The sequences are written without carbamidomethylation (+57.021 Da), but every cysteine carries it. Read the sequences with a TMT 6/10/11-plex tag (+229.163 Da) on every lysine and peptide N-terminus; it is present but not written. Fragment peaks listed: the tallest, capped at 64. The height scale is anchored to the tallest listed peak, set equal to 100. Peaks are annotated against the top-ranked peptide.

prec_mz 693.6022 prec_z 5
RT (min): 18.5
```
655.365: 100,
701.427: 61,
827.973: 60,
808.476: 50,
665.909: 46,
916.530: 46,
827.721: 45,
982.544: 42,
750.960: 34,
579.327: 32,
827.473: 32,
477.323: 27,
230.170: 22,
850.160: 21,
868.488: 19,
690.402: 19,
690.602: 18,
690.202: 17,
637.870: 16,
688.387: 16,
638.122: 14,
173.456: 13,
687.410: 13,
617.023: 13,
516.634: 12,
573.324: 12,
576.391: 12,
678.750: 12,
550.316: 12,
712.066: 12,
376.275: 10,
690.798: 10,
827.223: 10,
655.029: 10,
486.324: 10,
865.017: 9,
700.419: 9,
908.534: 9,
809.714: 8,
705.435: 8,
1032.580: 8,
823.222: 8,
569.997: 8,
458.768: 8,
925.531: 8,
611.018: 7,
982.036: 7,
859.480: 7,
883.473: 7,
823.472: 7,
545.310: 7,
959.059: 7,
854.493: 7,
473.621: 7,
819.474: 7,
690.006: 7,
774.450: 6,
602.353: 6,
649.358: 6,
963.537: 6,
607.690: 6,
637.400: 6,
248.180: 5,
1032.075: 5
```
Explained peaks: 376.275 is y1+ +K, 477.323 is y2+ +T, 576.391 is y3+ +V, 705.435 is y4+ +E, 819.474 is y5+ +N, 916.530 is y6+ +P, 458.768 is y6++, 637.400 is y7++ +K, 665.909 is y8++ +G, 701.427 is y9++ +A, 750.960 is y10++ +V, 808.476 is y11++ +D, 865.017 is y12++ +I, 908.534 is y13++ +S, 959.059 is y14++ +T, 473.621 is b6+++, 774.450 is b7++ +E, 516.634 is b7+++, 550.316 is b8+++ +T, 868.488 is b9++ +S, 579.327 is b9+++, 617.023 is b10+++ +I, 982.544 is b11++ +D, 655.365 is b11+++, 1032.075 is b12++ +V, 688.387 is b12+++, 712.066 is b13+++ +A, 850.160 is b15+++ +GK, 963.537 is b18+++ +PNE, 859.480 is b9-H2O++, 690.006 is precursor-H2O^5, 690.202 is precursor-NH3^5, 486.324 is internal-AGK, 230.170 is whole tag, 690.402 is precursor-NH3^5 M+1, 690.602 is precursor-NH3^5 M+2, 690.798 is precursor-NH3^5 M+3, 1032.580 is b12++ M+1
Match: KESKEEETSIDVAGKPNEVTK
Match confidence: 0.99
PTMs: only the fixed ones; Molecular formula: C137[13C]20H264N31[15N]5O49; Mass error: -1.4 ppm; Order not shown by the fragments: K1-E6

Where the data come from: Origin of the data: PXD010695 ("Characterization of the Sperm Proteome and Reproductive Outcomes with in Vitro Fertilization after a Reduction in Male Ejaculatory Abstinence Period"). In terms of species, the sample is from Homo sapiens. Experimental condition: material: sperm from semen; clinical group: normal. Protease for the digest: trypsin. Recorded with HCD fragmentation (instrument: Orbitrap Fusion).